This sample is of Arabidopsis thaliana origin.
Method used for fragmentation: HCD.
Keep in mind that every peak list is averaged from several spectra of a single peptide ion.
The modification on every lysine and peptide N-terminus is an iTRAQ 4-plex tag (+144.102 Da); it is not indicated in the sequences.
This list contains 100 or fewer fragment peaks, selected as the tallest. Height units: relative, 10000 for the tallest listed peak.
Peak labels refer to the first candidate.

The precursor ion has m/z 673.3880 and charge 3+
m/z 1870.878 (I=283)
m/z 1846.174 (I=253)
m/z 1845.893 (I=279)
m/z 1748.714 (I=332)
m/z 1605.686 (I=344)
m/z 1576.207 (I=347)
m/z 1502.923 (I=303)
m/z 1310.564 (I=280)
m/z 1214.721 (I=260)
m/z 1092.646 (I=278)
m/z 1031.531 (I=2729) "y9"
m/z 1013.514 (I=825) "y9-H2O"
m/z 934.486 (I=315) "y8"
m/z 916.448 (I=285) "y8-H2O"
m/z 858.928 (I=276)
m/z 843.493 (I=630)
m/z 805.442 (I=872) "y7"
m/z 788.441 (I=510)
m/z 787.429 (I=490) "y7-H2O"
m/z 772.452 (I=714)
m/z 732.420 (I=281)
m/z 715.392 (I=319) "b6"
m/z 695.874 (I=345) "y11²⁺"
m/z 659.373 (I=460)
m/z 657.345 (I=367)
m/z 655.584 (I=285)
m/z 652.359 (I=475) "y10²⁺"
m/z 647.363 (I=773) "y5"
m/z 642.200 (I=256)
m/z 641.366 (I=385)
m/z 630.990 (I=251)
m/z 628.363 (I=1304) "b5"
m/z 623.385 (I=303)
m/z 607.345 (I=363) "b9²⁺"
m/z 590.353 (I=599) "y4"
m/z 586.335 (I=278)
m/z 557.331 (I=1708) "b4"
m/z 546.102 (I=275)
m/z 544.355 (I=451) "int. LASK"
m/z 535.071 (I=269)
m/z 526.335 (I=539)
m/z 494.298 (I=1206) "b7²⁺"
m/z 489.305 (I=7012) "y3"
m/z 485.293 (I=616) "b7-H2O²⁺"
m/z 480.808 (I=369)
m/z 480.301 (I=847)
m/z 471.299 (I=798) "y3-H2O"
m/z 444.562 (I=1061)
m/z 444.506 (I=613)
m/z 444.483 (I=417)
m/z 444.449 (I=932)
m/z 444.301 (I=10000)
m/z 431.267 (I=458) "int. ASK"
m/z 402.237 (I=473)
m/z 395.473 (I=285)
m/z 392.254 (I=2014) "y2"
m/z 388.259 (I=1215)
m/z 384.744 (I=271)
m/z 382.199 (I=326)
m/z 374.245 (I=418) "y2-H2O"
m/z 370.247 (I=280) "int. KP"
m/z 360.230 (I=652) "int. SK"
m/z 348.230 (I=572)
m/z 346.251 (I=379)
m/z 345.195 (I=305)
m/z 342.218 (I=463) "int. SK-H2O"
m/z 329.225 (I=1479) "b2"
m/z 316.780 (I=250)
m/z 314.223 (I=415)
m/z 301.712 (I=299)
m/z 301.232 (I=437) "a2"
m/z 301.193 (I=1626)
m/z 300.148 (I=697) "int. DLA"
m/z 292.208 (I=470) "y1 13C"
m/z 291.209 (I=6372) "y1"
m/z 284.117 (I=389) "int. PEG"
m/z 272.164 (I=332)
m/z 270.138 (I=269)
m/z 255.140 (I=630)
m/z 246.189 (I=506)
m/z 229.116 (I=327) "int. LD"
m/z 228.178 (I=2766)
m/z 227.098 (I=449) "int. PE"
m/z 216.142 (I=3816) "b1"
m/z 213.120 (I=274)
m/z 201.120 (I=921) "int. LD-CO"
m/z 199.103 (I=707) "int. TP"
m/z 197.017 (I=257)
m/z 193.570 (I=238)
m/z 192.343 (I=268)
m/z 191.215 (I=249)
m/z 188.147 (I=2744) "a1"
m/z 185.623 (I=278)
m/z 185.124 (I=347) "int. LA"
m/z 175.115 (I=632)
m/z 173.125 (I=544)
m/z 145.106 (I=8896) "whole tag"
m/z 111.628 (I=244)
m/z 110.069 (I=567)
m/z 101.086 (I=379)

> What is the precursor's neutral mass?
The m/z less the proton mass (1.00728), all multiplied by 3, is 2017.142 Da.

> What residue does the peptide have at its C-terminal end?
K (lysine).

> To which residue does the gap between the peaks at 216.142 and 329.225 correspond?
Here the gap is 113.083, a match for leucine or isoleucine (L/I) with its residue mass of 113.084.

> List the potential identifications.
ALDLASKPEGTGTPTK
How sure: secure, 99%

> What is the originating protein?
Uncharacterized protein At2g37660, chloroplastic (At2g37660, O80934), residues 297 to 312.

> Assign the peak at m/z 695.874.
m/z 695.874 represents y11²⁺, namely the last 11 residues (SKPEGTGTPTK), charge 2+.

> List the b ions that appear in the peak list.
b1, b2, b4, b5, b6, b7 and b9.

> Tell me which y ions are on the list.
y1, y2, y3, y4, y5, y7, y8, y9, y10 and y11.